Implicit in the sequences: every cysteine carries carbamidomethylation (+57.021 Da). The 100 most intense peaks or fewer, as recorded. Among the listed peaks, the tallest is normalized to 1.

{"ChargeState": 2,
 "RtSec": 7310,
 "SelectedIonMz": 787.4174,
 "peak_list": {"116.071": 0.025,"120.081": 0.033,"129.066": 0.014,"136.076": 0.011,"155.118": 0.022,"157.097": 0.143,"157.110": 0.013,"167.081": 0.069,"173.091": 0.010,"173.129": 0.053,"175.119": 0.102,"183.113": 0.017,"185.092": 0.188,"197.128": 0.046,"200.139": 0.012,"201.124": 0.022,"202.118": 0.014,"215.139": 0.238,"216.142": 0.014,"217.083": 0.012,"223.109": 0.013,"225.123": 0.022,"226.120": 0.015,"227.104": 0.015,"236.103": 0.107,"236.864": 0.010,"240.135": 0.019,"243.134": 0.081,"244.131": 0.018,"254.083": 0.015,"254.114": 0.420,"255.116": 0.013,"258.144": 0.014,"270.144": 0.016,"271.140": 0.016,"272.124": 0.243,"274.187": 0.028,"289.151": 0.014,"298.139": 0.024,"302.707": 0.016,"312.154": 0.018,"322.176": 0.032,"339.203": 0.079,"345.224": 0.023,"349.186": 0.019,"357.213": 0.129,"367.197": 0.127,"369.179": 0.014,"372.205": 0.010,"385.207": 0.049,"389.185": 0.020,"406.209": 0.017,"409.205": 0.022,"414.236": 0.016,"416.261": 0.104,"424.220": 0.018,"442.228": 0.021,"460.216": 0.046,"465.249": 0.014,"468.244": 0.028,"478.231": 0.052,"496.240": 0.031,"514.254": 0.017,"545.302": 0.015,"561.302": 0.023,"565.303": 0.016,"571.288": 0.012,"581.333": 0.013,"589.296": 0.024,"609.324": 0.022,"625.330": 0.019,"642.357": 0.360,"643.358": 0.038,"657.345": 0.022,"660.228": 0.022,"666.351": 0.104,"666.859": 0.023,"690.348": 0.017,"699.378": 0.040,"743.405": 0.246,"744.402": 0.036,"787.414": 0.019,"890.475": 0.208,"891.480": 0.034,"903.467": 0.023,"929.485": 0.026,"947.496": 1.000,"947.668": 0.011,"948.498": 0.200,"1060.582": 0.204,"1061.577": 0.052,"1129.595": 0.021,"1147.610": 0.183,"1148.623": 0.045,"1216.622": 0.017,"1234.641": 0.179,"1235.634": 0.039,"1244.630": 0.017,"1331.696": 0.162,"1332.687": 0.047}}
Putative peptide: ELPSSIGFTPEAAVR (99%)
Calculated monoisotopic mass: 1572.8148 Da
Matched intensity: 82%
Taxon: Caenorhabditis elegans
Observed mass: 1572.820 Da
Peak assignments:
120.08 imm(F)
157.10 int. PS-CO
157.11 y1-H2O
167.08 int. PS-H2O
173.13 int. SI-CO
175.12 y1
183.11 int. SI-H2O
185.09 int. PS
201.12 int. SI
215.14 a2
216.14 a2 isotope
225.12 b2-H2O
227.10 int. PE
240.14 int. SIG-H2O
243.13 b2
254.11 int. PSS-H2O
255.12 int. PSS-H2O isotope
258.14 int. SIG
272.12 int. PSS
274.19 y2
298.14 int. PEA
322.18 b3-H2O
345.22 y3
369.18 int. PEAA
372.21 y7 2+
385.21 int. LPSS
409.21 b4-H2O
416.26 y4
442.23 int. PSSIG
465.25 y9-H2O 2+
468.24 int. PEAAV
496.24 b5-H2O
514.25 b5
545.30 y5
565.30 y11-H2O 2+
589.30 int. PSSIGF
609.32 b6-H2O
625.33 y6-NH3
642.36 y6
643.36 y6 isotope
657.35 y13-H2O 2+
666.35 y13 2+
743.41 y7
744.40 y7 isotope
787.41 precursor 2+
890.48 y8
891.48 y8 isotope
929.49 y9-H2O
947.50 y9
948.50 y9 isotope
1060.58 y10
1061.58 y10 isotope
1129.60 y11-H2O
1147.61 y11
1148.62 y11 isotope
1216.62 y12-H2O
1234.64 y12
1235.63 y12 isotope
1331.70 y13

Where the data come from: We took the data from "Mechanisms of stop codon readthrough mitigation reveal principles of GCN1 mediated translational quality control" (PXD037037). The study covers Caenorhabditis elegans and Homo sapiens. Proteolysis was carried out with trypsin. Note that the data were acquired on Q Exactive HF with HCD fragmentation.